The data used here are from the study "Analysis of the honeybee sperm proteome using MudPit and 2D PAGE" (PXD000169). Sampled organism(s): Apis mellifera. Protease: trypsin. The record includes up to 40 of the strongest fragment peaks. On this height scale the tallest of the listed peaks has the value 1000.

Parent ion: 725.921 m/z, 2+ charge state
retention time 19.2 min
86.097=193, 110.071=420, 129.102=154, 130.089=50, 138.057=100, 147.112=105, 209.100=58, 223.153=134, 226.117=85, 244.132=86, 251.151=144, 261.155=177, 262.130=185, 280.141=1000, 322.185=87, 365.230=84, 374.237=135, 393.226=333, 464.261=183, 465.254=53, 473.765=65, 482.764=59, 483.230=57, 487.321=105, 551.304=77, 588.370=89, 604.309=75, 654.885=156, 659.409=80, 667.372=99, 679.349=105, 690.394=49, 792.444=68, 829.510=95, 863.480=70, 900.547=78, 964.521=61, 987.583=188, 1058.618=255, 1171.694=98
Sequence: AAHLASAGIATLLNK
Assignment confidence: 99%
PTMs: none
Theoretical neutral mass: 1449.8304 Da
Cleavages seen: 14 of 14
Observed mass: 1449.827 Da
Residues the ladder does not order: none
Peak assignments: y1 at 147.112; y2 at 261.155; y3 at 374.237; y4 at 487.321; y5 at 588.370; y6 at 659.409; y8 at 829.510; y9 at 900.547; y10 at 987.583; y11 at 1058.618; y12 at 1171.694; y13++ at 654.885; y14++ at 690.394; b3 at 280.141; b4 at 393.226; b5 at 464.261; b6 at 551.304; b8 at 679.349; b9 at 792.444; b10 at 863.480; b11 at 964.521; b11++ at 482.764; y1-H2O at 129.102; y1-NH3 at 130.089; y2-NH3 at 244.132; b3-H2O at 262.130; b7-H2O at 604.309; b11-H2O++ at 473.765; a4 at 365.230; internal AH at 209.100; internal HL-CO at 223.153; internal HL at 251.151; internal AHL at 322.185; immonium L/I at 86.097; immonium H at 110.071